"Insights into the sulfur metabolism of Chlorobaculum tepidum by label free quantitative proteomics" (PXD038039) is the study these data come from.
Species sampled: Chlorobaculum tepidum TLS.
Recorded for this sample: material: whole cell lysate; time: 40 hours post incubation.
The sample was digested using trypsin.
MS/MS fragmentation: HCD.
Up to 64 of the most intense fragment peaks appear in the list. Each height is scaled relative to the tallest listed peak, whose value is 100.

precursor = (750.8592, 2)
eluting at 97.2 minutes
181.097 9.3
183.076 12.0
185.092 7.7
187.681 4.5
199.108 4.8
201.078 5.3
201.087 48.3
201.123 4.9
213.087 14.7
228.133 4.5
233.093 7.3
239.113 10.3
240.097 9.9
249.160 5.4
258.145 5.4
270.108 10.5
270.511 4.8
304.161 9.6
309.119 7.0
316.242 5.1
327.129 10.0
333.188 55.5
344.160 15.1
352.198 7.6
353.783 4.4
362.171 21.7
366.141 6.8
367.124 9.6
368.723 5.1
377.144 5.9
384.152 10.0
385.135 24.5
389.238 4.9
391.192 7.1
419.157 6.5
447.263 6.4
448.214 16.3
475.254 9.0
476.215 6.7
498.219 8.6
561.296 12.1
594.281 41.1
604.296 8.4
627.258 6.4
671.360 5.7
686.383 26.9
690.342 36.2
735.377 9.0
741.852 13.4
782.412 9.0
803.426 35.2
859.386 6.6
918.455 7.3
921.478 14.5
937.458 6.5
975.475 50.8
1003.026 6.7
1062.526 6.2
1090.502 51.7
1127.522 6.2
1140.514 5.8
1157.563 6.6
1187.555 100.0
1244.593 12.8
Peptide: EALPDGDIEIDGTR
Confidence in the match: 99%
Intensity explained: 60%
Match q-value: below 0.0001
Protein: DNA repair protein RecN (recN, Q8KC12)
Precursor neutral mass: 1499.704 Da
Order taken from the database: E1-A2, G12-R14
Annotated peaks: 1187.555 y11, 333.188 y3, 1090.502 y10, 975.475 y9, 201.087 b2, 594.281 y11 2+, 690.342 y6, 803.426 y7, 385.135 int PDGD, 448.214 y4, 213.087 int PD, 741.852 p-H2O 2+, 561.296 y5, 183.076 b2-H2O, 270.108 int PDG, 498.219 int PDGDI, 185.092 int PD-CO, 918.455 y8, 627.258 int PDGDIE